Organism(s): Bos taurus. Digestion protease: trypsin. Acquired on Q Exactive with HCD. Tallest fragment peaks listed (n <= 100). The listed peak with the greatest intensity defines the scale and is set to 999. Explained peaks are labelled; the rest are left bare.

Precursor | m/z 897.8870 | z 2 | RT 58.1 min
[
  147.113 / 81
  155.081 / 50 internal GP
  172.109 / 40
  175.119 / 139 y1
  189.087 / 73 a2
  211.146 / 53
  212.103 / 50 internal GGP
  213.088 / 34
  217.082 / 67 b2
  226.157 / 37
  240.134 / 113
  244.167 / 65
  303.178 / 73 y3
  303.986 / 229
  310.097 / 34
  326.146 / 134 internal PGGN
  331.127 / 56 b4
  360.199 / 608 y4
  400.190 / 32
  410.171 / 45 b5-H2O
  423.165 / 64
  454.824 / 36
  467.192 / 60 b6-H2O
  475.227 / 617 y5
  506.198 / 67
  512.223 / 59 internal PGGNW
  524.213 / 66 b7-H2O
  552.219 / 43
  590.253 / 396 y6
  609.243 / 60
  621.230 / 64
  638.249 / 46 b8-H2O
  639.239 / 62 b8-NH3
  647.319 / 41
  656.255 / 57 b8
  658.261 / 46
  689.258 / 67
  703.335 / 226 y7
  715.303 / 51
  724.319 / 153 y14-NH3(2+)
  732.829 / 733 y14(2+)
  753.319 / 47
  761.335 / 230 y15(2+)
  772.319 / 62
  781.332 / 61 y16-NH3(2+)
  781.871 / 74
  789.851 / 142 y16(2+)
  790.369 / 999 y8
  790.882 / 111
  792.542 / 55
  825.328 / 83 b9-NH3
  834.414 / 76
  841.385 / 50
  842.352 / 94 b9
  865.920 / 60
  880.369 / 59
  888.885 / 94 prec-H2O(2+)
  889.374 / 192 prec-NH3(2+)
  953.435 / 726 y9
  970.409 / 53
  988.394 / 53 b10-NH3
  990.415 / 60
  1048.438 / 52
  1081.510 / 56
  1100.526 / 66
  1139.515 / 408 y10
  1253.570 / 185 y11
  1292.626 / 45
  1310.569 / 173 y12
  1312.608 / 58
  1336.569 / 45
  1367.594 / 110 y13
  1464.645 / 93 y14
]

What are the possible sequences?
SEGGPGGNWYSLDN(+0.98)GGAR, near certain, 99%

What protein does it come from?
Cation-independent mannose-6-phosphate receptor (IGF2R, P08169), residues 794 to 811.

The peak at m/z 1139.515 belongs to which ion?
Peak m/z 1139.515 -> y10: the last 10 residues (WYSLDNGGAR), charge 1+.

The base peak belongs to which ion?
m/z 790.369 is y8: the last 8 residues (SLDNGGAR), charge 1+.

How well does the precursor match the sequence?
m/z (calc) = 897.8875; error = -0.6 ppm.